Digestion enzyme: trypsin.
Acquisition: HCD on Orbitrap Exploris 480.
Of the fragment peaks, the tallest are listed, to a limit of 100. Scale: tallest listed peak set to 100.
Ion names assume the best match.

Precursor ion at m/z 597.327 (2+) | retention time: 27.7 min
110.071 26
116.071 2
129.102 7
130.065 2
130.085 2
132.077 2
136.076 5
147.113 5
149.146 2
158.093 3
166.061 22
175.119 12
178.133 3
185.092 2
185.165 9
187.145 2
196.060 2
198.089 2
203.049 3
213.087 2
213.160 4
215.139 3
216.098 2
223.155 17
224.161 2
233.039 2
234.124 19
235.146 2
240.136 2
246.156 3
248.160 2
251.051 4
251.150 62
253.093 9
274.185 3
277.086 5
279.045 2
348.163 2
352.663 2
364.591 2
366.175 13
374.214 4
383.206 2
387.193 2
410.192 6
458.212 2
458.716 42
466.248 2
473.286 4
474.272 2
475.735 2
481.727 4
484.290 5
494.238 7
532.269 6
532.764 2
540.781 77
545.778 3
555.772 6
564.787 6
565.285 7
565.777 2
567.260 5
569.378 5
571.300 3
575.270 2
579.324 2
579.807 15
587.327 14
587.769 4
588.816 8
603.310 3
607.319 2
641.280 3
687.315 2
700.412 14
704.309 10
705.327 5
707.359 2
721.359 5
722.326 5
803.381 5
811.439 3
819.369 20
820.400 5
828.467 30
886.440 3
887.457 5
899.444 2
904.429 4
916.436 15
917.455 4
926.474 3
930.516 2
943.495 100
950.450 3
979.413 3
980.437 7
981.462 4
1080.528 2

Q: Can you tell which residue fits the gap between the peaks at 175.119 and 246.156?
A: The gap amounts to 71.037; the matching residue is alanine (A) at residue mass 71.037.

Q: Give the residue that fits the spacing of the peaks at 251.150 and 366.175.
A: A difference of 115.025 is observed; it matches aspartate (D), residue mass 115.027.

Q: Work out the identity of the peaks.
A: 110.071 Imm-H | 158.093 y1-NH3 | 175.119 y1 | 223.155 a2 | 246.156 y2 | 251.150 b2 | 253.093 HD internal | 348.163 b3-H2O | 366.175 b3 | 374.214 y3 | 473.286 y4 | 494.238 b4 | 532.269 y9-NH3^2 | 540.781 y9^2 | 579.324 a5 | 587.327 y5 | 607.319 b5 | 700.412 y6 | 721.359 b6 | 811.439 y7-NH3 | 828.467 y7 | 926.474 y8-NH3 | 943.495 y8

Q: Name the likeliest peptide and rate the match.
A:
1. LHDQLNVQAR: 99%

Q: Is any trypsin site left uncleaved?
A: No missed sites.

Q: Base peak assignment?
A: m/z 943.495 is assigned as y8, that is, the last 8 residues (DQLNVQAR), charge 1+.

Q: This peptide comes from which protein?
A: ATP binding cassette subfamily A member 6 (Abca6, M0R890), residues 1412 to 1421 (not unique: other genes encoding it, 1).